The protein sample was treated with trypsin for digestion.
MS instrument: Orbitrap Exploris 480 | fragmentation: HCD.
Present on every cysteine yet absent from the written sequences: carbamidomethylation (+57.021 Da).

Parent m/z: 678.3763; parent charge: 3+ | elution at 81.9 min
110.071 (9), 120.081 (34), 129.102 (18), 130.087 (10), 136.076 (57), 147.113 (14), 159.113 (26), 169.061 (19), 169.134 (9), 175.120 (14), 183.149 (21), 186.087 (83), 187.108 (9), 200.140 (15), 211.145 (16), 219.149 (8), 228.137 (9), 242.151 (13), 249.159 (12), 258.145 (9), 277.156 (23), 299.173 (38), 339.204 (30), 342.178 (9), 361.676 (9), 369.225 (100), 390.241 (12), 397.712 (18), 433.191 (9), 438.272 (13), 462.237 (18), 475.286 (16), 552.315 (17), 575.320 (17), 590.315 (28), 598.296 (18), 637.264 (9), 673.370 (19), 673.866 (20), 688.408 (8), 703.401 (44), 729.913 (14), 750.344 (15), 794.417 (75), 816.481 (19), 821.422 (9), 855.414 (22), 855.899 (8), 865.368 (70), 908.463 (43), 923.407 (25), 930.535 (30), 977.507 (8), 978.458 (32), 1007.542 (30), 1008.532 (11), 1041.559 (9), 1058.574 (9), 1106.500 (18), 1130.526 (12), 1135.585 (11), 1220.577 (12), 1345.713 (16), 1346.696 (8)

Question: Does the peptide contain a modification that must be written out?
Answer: Nope.

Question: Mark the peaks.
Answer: 175.120 [y(1)]; 369.225 [y(3)]; 598.296 [y(5)]; 794.417 [y(7)]; 397.712 [y(7)(2+)]; 908.463 [y(8)]; 1007.542 [y(9)]; 1135.585 [y(10)]; 1345.713 [y(12)]; 673.370 [y(12)(2+)]; 729.913 [y(13)(2+)]; 186.087 [b(2)]; 299.173 [b(3)]; 462.237 [b(4)]; 575.320 [b(5)]; 688.408 [b(6)]; 169.061 [b(2)-NH3]; 183.149 [int. LP-CO]; 200.140 [int. QV-CO]; 211.145 [int. LP]; 228.137 [int. QV]; 242.151 [int. QI]; 249.159 [int. IY-CO]; 277.156 [int. IY]; 339.204 [int. PIQ]; 342.178 [int. QVN]; 390.241 [int. IYI]; 438.272 [int. PIQV]; 552.315 [int. PIQVN]; 136.076 [immonium Y]; 673.866 [y(12)(2+) 13C]

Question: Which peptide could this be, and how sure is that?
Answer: GQIYILPIQVNPVNDPPR
Assignment confidence: very high, 99%
Another precursor seems to contribute: SYRDDIDLQNLIDSLQK, 3+, precursor 679.35. Ions: 147.113 [y(1)]; 475.286 [y(4)]; 590.315 [y(5)]; 637.264 [b(5)]; 703.401 [y(6)]; 750.344 [b(6)]; 816.481 [y(7)]; 865.368 [b(7)]; 930.535 [y(8)]; 978.458 [b(8)]